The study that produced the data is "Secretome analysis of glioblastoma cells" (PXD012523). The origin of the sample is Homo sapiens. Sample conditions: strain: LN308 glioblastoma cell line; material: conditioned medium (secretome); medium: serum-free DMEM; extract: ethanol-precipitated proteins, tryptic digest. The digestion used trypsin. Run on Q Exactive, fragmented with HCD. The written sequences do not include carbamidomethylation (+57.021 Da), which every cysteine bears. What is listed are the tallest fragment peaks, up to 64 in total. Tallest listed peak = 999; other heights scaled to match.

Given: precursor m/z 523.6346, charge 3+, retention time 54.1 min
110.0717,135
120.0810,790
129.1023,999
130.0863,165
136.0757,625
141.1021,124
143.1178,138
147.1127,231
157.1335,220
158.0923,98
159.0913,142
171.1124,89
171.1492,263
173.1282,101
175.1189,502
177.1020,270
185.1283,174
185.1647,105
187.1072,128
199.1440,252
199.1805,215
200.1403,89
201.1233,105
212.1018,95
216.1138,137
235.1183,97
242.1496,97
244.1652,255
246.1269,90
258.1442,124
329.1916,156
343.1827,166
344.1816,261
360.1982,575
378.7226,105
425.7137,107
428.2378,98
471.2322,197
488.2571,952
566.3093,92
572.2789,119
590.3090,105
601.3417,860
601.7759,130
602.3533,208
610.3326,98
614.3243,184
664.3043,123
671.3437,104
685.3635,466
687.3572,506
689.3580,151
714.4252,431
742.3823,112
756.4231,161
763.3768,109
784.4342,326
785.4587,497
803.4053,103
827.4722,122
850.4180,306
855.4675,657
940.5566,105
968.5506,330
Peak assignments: y1 = 175.1189 | y3 = 360.1982 | y4 = 488.2571 | y5 = 601.3417 | y6 = 714.4252 | y7 = 785.4587 | b2 = 201.1233 | b5 = 614.3243 | b6 = 685.3635 | b6++ = 343.1827 | b7 = 784.4342 | b8 = 855.4675 | b8++ = 428.2378 | b9 = 968.5506 | y1-NH3 = 158.0923 | y4-NH3 = 471.2322 | a2 = 173.1282 | a8 = 827.4722 | a9 = 940.5566 | internal AV-CO = 143.1178 | internal AL-CO = 157.1335 | internal AV = 171.1124 | internal AL = 185.1283 | internal LQ = 242.1496
Proposed sequence: LSRQEAVALLQGQR
Match probability: 0.99
Also possible: none in contention
Monoisotopic mass: 1567.8794 Da; Precursor error: +1.6 ppm; Matched intensity: 47%; Bond coverage: 9 of 13; Precursor neutral mass: 1567.882 Da